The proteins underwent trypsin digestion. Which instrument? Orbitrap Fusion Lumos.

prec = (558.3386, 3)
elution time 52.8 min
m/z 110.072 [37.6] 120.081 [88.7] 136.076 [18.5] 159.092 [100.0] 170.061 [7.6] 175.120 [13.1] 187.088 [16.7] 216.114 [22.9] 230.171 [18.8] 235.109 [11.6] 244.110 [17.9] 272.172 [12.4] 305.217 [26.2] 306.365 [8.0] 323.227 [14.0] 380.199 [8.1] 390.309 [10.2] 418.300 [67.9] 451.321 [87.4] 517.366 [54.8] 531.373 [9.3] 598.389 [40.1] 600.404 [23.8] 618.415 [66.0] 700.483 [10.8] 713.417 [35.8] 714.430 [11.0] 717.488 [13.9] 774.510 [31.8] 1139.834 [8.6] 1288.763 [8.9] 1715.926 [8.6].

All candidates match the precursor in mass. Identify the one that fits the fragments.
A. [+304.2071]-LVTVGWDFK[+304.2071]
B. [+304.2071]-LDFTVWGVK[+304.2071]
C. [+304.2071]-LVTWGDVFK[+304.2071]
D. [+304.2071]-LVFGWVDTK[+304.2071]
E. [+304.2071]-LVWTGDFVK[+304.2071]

Option: A; peptide: [+304.2071]-LVTVGWDFK[+304.2071].

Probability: 99%
Fragment ions: Imm-F = 120.08 | Imm-W = 159.09 | internal GW-CO = 216.11 | internal GW = 244.11 | intact tag = 305.22 | b1 = 418.30 | y1 = 451.32 | b2 = 517.37 | y2 = 598.39 | b3-H2O = 600.40 | b3 = 618.42 | y3 = 713.42 | b4 = 717.49 | b5 = 774.51